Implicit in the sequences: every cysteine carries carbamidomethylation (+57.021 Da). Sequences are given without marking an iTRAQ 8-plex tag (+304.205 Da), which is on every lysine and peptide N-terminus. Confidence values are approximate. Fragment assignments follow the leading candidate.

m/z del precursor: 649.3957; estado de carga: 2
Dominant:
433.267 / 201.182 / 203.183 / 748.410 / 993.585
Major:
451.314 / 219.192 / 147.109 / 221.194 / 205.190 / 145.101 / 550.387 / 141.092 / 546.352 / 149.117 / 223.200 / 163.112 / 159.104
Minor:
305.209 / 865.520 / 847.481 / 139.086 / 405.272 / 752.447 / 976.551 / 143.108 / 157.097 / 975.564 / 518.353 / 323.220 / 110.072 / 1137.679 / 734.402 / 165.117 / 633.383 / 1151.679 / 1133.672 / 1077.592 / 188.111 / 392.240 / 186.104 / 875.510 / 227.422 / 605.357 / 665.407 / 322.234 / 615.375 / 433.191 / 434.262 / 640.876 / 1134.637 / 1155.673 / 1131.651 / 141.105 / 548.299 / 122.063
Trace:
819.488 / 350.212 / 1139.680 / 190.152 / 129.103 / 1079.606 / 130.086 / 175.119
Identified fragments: 451.314 y1, 550.387 y2, 665.407 y3, 865.520 y5, 433.267 b2, 633.383 b4, 748.410 b5, 847.481 b6, 615.375 b4-H2O, 405.272 a2, 640.876 prec-NH3++, 305.209 cleaved tag
Possible identities:
1. GAVTDVK [very likely, 85%]
Modified residues: only the fixed ones
Chemical formula: C43[13C]14H100N14[15N]2O17
Calculated mass: 1296.7863 Da
Precursor error: -7.3 ppm
Measured neutral mass: 1296.777 Da
Residues the ladder does not order: G1-A2, V3-T4

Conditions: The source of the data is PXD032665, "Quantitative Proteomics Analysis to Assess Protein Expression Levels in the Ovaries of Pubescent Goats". Species: Capra hircus. Sample conditions: strain: Anhui white goat; material: ovary; itraq mix: prepubertal and pubertal ovaries. Digestion enzyme: trypsin. MS used: Q Exactive HF.